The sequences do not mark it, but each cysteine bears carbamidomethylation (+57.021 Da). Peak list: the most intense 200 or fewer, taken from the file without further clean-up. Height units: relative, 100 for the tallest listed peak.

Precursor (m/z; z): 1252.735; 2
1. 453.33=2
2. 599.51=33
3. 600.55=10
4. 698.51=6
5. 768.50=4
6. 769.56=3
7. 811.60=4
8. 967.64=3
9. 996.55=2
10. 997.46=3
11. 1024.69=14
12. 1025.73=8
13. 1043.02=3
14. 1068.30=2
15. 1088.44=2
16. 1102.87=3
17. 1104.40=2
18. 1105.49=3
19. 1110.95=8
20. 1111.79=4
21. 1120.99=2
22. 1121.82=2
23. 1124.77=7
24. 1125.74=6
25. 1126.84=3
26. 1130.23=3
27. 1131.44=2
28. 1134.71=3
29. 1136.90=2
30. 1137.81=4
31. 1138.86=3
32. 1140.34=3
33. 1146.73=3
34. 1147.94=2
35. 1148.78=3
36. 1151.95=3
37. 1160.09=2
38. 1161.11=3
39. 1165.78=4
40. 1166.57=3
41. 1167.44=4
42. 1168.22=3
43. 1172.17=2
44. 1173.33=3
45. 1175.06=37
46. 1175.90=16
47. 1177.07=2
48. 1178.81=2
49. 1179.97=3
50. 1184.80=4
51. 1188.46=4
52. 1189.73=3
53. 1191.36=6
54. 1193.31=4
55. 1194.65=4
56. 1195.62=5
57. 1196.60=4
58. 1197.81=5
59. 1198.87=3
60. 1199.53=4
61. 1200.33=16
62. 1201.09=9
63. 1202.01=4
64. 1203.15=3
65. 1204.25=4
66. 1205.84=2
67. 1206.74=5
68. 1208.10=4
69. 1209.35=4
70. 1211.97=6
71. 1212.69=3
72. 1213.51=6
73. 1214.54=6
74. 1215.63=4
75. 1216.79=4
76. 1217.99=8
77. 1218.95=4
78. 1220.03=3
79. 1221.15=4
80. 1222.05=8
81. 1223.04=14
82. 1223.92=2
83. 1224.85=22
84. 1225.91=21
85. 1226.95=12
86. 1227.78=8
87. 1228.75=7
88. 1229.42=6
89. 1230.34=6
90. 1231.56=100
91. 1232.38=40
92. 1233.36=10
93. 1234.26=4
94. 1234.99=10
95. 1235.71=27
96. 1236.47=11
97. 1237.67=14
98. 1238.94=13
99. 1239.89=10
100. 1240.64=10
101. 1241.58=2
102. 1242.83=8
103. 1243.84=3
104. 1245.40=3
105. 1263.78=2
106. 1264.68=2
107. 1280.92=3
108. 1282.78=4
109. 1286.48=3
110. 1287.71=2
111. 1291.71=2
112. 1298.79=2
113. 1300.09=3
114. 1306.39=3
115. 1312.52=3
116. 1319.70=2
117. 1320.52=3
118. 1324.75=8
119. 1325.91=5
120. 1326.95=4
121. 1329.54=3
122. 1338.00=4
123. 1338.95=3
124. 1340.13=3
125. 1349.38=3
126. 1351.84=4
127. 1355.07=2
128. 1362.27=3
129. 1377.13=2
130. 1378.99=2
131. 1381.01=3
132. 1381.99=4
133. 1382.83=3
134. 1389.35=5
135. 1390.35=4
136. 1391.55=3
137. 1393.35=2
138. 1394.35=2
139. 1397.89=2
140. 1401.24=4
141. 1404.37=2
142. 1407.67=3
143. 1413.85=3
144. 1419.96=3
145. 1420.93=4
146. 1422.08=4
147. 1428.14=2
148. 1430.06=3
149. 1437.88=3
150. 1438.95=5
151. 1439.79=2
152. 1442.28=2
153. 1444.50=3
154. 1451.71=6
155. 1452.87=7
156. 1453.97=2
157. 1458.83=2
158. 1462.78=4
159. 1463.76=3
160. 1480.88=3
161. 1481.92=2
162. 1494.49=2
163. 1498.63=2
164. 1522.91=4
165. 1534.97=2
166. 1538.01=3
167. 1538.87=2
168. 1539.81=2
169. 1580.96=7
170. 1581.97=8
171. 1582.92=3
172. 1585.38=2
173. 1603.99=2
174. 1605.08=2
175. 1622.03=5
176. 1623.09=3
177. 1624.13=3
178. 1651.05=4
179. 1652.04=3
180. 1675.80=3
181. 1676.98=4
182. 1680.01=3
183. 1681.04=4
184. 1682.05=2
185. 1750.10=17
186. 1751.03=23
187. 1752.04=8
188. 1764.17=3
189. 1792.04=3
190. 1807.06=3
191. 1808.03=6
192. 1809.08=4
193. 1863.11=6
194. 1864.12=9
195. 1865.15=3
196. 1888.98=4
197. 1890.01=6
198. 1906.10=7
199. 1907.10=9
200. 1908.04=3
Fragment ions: y5 at 599.51 | y5 M+1 at 600.55 | y6 at 698.51 | y7 at 811.60 | y9 at 967.64 | y10 at 1024.69 | y21++ at 1110.95 | y11 at 1137.81 | y11 M+1 at 1138.86 | y22++ at 1175.06 | y12 at 1224.85 | b11-NH3 at 1263.78 | b11-NH3 M+1 at 1264.68 | b11 at 1280.92 | y13 at 1338.00 | y13 M+1 at 1338.95 | b13 at 1480.88 | b13 M+1 at 1481.92 | b14 at 1538.01 | b14 M+1 at 1538.87 | y15 at 1580.96 | y15 M+1 at 1581.97 | b16-NH3 at 1676.98 | y16 at 1680.01 | b17 at 1807.06 | y17 at 1808.03 | y17 M+1 at 1809.08 | b18 at 1906.10 | b18 M+1 at 1907.10
Candidate sequences:
1. (+43.01)-IKPTTLQVENISIGGVLVPLELK, probability 85%
Share of listed intensity explained: 19%
From protein: CB1 cannabinoid receptor-interacting protein 1 (Cnrip1, Q5M8N0)
Precursor neutral mass: 2503.455 Da
Stretches of unproven order: P3-L6, E9-N10, G15-V16, P19-K23

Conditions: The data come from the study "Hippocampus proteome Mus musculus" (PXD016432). Species of origin: Mus musculus. The protease here was trypsin. Instrument used: Orbitrap Fusion ETD. Fragmentation used: CID. Expect fragment mass errors of up to 0.5 m/z.